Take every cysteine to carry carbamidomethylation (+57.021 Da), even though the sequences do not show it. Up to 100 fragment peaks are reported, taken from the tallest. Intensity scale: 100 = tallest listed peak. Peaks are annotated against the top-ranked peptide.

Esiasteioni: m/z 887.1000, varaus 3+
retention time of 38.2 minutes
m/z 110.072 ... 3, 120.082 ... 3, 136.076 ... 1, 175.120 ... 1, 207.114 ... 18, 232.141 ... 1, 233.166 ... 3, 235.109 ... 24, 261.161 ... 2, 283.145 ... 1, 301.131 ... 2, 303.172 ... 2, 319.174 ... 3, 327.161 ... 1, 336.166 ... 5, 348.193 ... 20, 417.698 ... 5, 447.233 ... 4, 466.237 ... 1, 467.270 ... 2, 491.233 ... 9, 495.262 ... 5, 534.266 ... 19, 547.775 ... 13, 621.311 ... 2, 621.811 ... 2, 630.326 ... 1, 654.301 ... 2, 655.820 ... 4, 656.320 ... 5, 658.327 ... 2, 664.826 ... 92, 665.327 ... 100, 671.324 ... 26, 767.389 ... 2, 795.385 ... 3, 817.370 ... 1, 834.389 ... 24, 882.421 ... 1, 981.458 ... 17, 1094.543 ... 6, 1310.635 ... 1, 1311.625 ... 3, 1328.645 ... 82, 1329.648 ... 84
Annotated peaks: 665.327 -> y11²⁺ M+1 | 664.826 -> y11²⁺ | 1329.648 -> y11 M+1 | 1328.645 -> y11 | 671.324 -> y6 | 834.389 -> y7 | 235.109 -> int(SF) | 348.193 -> int(SFL) | 534.266 -> y5 | 207.114 -> int(SF-CO) | 981.458 -> y8 | 547.775 -> y9²⁺ | 491.233 -> y8²⁺ | 1094.543 -> y9 | 336.166 -> y6²⁺ | 417.698 -> y7²⁺ | 656.320 -> y11-H2O²⁺ M+1 | 495.262 -> int(SFLF) | 447.233 -> y4 | 655.820 -> y11-H2O²⁺ | 1311.625 -> y11-NH3 | 120.082 -> F immonium | 319.174 -> y3 | 233.166 -> int(FL-CO) | 110.072 -> H immonium | 261.161 -> int(FL) | 621.811 -> y10²⁺ M+1 | 654.301 -> y6-NH3 | 301.131 -> int(YH) | 621.311 -> y10²⁺ | 327.161 -> y6-H2O²⁺ | 1310.635 -> y11-H2O | 817.370 -> y7-NH3 | 175.120 -> y1 | 232.141 -> y2 | 136.076 -> Y immonium
Proposed peptides:
1) M[Oxidation]DLYNQPEPVKSFLFYHSQSGR (98%)
Mods: oxidation on M1 | Molecular formula: C120H175N31O36S | Precursor mass error: +9.2 ppm | Bond coverage: 11 of 21 | Protein's organism: Homo sapiens | Precursor neutral mass: 2658.278 Da | Order not fixed by the main ion series: M1-K11

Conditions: The sample material stems from Homo sapiens. These are HCD spectra.